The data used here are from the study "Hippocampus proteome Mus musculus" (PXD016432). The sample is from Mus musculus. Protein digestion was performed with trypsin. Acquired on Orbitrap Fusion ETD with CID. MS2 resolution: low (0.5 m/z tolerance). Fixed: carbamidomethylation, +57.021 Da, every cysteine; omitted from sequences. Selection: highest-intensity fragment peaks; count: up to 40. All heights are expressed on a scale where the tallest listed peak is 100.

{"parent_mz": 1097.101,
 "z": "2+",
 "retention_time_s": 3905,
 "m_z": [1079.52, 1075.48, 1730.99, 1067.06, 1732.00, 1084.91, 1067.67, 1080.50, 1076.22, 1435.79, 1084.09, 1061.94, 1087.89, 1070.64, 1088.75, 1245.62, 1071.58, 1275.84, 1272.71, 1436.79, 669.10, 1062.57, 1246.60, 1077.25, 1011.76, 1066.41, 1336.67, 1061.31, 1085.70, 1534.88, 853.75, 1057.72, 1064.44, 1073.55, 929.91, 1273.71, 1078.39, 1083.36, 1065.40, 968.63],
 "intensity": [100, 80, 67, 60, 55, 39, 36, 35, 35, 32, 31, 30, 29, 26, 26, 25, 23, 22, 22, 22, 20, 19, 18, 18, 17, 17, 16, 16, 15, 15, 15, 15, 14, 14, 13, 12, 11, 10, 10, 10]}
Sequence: (+43.01)-QYKPVVYSNTIQSLAAIVR
Assignment confidence: possible, 40%
Not ruled out: none found
Fragment assignments: y12 (1272.71) | y13 (1435.79) | y14 (1534.88) | y16 (1730.99) | y17^2+ (929.91) | y18^2+ (1011.76) | b11 (1336.67) | b11^2+ (669.10) | parent-H2O^2+ (1087.89) | y12 iso1 (1273.71) | y13 iso1 (1436.79) | y16 iso1 (1732.00)